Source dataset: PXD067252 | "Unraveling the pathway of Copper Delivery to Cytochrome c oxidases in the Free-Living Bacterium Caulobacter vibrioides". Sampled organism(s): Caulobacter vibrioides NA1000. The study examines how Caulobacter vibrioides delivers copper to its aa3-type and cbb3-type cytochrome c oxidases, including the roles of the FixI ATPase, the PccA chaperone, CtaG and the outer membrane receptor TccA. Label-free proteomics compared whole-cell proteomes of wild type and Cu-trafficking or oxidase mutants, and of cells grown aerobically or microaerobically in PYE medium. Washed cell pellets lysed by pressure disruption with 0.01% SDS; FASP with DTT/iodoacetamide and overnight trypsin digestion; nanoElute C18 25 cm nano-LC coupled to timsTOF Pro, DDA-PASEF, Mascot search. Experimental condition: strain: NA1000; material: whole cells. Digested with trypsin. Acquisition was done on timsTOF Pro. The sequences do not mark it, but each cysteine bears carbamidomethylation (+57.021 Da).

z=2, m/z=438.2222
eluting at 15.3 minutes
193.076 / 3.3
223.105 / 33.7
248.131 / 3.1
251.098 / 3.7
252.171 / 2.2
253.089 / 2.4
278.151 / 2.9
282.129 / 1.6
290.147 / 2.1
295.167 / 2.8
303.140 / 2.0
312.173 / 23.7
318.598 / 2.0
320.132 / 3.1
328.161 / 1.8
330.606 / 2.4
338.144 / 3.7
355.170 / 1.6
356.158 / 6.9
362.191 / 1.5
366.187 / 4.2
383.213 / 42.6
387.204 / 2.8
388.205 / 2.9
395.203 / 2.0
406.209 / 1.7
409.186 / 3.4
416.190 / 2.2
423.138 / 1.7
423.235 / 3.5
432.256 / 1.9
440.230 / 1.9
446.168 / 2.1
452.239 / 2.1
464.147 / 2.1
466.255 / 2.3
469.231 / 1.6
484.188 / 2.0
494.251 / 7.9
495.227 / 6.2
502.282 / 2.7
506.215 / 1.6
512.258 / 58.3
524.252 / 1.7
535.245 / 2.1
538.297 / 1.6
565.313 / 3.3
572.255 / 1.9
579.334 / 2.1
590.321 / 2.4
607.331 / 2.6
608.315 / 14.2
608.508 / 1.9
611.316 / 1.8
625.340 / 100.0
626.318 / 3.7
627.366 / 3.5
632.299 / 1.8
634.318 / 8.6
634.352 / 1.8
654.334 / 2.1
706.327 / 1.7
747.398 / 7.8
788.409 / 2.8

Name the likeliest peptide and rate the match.
SYLEAHR [0.99]

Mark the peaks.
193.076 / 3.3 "?"
223.105 / 33.7 "a2"
248.131 / 3.1 "?"
251.098 / 3.7 "b2"
252.171 / 2.2 "?"
253.089 / 2.4 "?"
278.151 / 2.9 "?"
282.129 / 1.6 "?"
290.147 / 2.1 "?"
295.167 / 2.8 "?"
303.140 / 2.0 "?"
312.173 / 23.7 "y2"
318.598 / 2.0 "?"
320.132 / 3.1 "int EAH-18"
328.161 / 1.8 "?"
330.606 / 2.4 "?"
338.144 / 3.7 "int EAH"
355.170 / 1.6 "?"
356.158 / 6.9 "?"
362.191 / 1.5 "?"
366.187 / 4.2 "y3-17"
383.213 / 42.6 "y3"
387.204 / 2.8 "?"
388.205 / 2.9 "?"
395.203 / 2.0 "?"
406.209 / 1.7 "?"
409.186 / 3.4 "?"
416.190 / 2.2 "?"
423.138 / 1.7 "?"
423.235 / 3.5 "?"
432.256 / 1.9 "?"
440.230 / 1.9 "?"
446.168 / 2.1 "?"
452.239 / 2.1 "?"
464.147 / 2.1 "?"
466.255 / 2.3 "?"
469.231 / 1.6 "?"
484.188 / 2.0 "?"
494.251 / 7.9 "y4-18"
495.227 / 6.2 "y4-17"
502.282 / 2.7 "?"
506.215 / 1.6 "?"
512.258 / 58.3 "y4"
524.252 / 1.7 "?"
535.245 / 2.1 "?"
538.297 / 1.6 "?"
565.313 / 3.3 "?"
572.255 / 1.9 "?"
579.334 / 2.1 "?"
590.321 / 2.4 "?"
607.331 / 2.6 "y5-18"
608.315 / 14.2 "y5-17"
608.508 / 1.9 "?"
611.316 / 1.8 "?"
625.340 / 100.0 "y5"
626.318 / 3.7 "?"
627.366 / 3.5 "?"
632.299 / 1.8 "?"
634.318 / 8.6 "?"
634.352 / 1.8 "?"
654.334 / 2.1 "?"
706.327 / 1.7 "?"
747.398 / 7.8 "?"
788.409 / 2.8 "y6"

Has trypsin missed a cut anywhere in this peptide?
Count: 0.

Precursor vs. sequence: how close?
The expected m/z is 438.2221, making the error +0.2 ppm.

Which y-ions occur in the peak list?
y2, y3, y4, y5 and y6.

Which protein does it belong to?
Uronate isomerase (uxaC, B8H5V4), residues 228 to 234.